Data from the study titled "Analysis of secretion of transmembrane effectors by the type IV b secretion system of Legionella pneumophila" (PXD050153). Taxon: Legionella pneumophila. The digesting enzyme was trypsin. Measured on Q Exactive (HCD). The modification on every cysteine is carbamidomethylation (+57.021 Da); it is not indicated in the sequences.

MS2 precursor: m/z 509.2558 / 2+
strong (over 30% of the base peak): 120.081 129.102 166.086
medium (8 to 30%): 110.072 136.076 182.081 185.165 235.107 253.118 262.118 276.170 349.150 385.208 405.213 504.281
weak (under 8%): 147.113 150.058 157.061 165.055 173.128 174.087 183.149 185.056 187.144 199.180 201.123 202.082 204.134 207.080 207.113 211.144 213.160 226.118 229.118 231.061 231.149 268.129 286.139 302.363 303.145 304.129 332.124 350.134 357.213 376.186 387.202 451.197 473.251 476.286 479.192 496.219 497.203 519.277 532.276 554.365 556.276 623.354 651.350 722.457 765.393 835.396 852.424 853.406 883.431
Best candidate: FKEVFNSF - 0.99
Monoisotopic mass: 1016.4967 Da
Mass error: +0.3 ppm
Intensity explained: 61%
Bonds covered: 6 of 7
Observed mass: 1016.497 Da
Stretches of unproven order: F1-K2
Interpreted peaks: 120.081 (imm. F), 166.086 (y1), 174.087 (NS-CO internal), 201.123 (EV-CO internal), 202.082 (NS internal), 229.118 (EV internal), 235.107 (y2-H2O), 253.118 (y2), 262.118 (FN internal), 276.170 (b2), 349.150 (y3-H2O), 350.134 (y3-NH3), 357.213 (KEV internal), 376.186 (EVF internal), 387.202 (b3-H2O), 405.213 (b3), 476.286 (a4), 496.219 (y4-H2O), 497.203 (y4-NH3), 504.281 (b4), 623.354 (a5), 651.350 (b5), 765.393 (b6), 835.396 (b7-NH3), 852.424 (b7), 853.406 (y7-NH3)